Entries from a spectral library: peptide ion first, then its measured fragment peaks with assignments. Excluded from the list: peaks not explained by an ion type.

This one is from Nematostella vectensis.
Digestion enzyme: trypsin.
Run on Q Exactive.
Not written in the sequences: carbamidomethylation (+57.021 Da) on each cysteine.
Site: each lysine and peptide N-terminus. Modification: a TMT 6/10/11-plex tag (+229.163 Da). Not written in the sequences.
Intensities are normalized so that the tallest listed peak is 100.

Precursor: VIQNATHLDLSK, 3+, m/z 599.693
{101.071, 3} = imm(Q)
{110.071, 100} = imm(H)
{211.118, 3} = internal TH-CO
{223.154, 7} = y2-H2O++
{230.169, 56} = intact tag
{239.113, 4} = internal TH
{251.149, 8} = internal HL
{301.242, 8} = a1+
{329.237, 15} = b1+
{366.175, 3} = internal HLD
{376.274, 16} = y1+
{442.321, 11} = b2+
{463.306, 23} = y2+
{553.828, 3} = b8++
{570.379, 12} = b3+
{576.390, 21} = y3+
{656.429, 2} = a4+
{684.421, 22} = b4+
{691.416, 43} = y4+
{727.463, 4} = a5+
{755.458, 22} = b5+
{804.499, 28} = y5+
{828.512, 5} = a6+
{838.495, 16} = b6-H2O+
{856.507, 44} = b6+
{941.558, 13} = y6+
{965.569, 7} = a7+
{975.554, 7} = b7-H2O+
{993.565, 9} = b7+
{1221.675, 17} = b9+
Estimated probability: 0.99

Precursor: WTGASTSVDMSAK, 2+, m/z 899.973
{230.169, 100} = intact tag
{376.274, 28} = y1+
{388.253, 15} = a1+
{416.248, 32} = b1+
{447.311, 15} = y2+
{489.300, 4} = a2+
{517.295, 15} = b2+
{534.343, 16} = y3+
{574.316, 11} = b3+
{617.358, 6} = a4+
{645.353, 13} = b4+
{665.383, 39} = y4+
{732.385, 9} = b5+
{780.409, 16} = y5+
{833.431, 7} = b6+
{879.477, 7} = y6+
{902.452, 4} = b7-H2O+
{920.464, 9} = b7+
{966.507, 11} = y7+
{1001.517, 3} = b8-H2O+
{1019.529, 6} = b8+
{1067.557, 7} = y8+
{1134.558, 32} = b9+
{1154.590, 11} = y9+
{1225.628, 4} = y10+
{1265.600, 7} = b10+
{1282.646, 14} = y11+
{1352.627, 7} = b11+
{1365.672, 2} = y12-H2O+
{1383.693, 18} = y12+
{1423.667, 4} = b12+
Estimated probability: 0.99

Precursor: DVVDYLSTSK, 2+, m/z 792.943
{136.075, 12} = imm(Y)
{201.123, 3} = internal LS
{230.169, 100} = intact tag
{345.196, 41} = b1+
{376.274, 36} = y1+
{416.270, 16} = a2+
{444.264, 29} = b2+
{463.306, 13} = y2+
{543.332, 17} = b3+
{564.354, 11} = y3+
{651.385, 28} = y4+
{658.358, 59} = b4+
{764.469, 13} = y5+
{783.936, 8} = precursor-H2O++
{821.421, 20} = b5+
{906.504, 3} = a6+
{927.532, 27} = y6+
{934.504, 14} = b6+
{1003.524, 5} = b7-H2O+
{1021.538, 7} = b7+
{1042.557, 15} = y7+
{1104.570, 3} = b8-H2O+
{1141.623, 11} = y8+
{1240.690, 9} = y9+
Estimated probability: 0.90

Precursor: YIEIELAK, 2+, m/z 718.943
{102.055, 3} = imm(E)
{136.075, 14} = imm(Y)
{230.169, 100} = intact tag
{243.133, 4} = internal IE
{365.237, 16} = a1+
{376.274, 31} = y1+
{393.232, 47} = b1+
{447.311, 21} = y2+
{478.322, 7} = a2+
{485.259, 3} = internal IEIE
{506.316, 17} = b2+
{560.395, 19} = y3+
{607.361, 6} = a3+
{635.358, 35} = b3+
{671.427, 2} = y4-H2O+
{689.436, 21} = y4+
{709.933, 3} = precursor-H2O++
{748.442, 16} = b4+
{802.519, 16} = y5+
{849.490, 4} = a5+
{877.483, 31} = b5+
{913.552, 5} = y6-H2O+
{931.562, 17} = y6+
{990.568, 17} = b6+
{1044.646, 18} = y7+
{1061.604, 9} = b7+
Estimated probability: 0.99